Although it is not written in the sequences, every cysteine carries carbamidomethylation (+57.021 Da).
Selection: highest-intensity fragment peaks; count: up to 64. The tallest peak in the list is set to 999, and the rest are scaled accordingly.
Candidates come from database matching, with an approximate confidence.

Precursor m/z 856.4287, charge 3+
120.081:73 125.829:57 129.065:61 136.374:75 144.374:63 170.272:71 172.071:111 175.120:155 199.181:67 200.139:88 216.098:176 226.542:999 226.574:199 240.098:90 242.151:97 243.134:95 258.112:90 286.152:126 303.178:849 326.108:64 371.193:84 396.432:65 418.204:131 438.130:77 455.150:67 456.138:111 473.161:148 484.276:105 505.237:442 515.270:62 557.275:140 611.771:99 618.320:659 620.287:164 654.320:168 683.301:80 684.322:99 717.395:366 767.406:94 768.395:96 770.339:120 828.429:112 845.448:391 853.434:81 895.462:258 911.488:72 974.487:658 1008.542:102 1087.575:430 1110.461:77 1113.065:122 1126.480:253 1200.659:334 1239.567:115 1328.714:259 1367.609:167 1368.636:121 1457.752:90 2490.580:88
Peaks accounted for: 175.120: y1 +R | 303.178: y2 +Q | 418.204: y3 +D | 505.237: y4 +S | 618.320: y5 +I | 717.395: y6 +V | 845.448: y7 +Q | 974.487: y8 +E | 1087.575: y9 +L | 1200.659: y10 +L | 1328.714: y11 +Q | 172.071: b2 +GN | 473.161: b5 +GDE | 683.301: b7 +PL | 770.339: b8 +S | 1126.480: b12 | 1239.567: b13 +I | 1367.609: b14 +Q | 286.152: y2-NH3 | 828.429: y7-NH3 | 326.108: b4-H2O | 455.150: b5-H2O | 456.138: b5-NH3 | 242.151: int IQ | 243.134: int LE | 371.193: int LEQ | 484.276: int QLLE
Best match: GNGDEPLSGGQNIQLLEQVISDQR - 0.99
Elemental formula: C106H175N33O41 | Calculated mass: 2566.2623 Da | Explained intensity: 61% | Bond coverage: 16 of 23 | Source protein: Gylcosyl hydrolase 115 C-terminal domain-containing protein (FOMPIDRAFT_1061103, S8E281) | Protein positions: 339-362 | Neutral mass: 2566.264 Da | Residues the ladder does not order: G1-N2, G3-E5, P6-L7, G9-N12

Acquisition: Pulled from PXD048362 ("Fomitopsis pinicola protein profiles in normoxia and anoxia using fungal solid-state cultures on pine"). The analysed material came from Fomitopsis pinicola. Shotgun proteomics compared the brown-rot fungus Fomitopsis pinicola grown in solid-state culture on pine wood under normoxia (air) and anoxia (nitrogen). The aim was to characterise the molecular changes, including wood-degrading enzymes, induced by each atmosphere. Digested with trypsin. These spectra were measured on Orbitrap Exploris 480.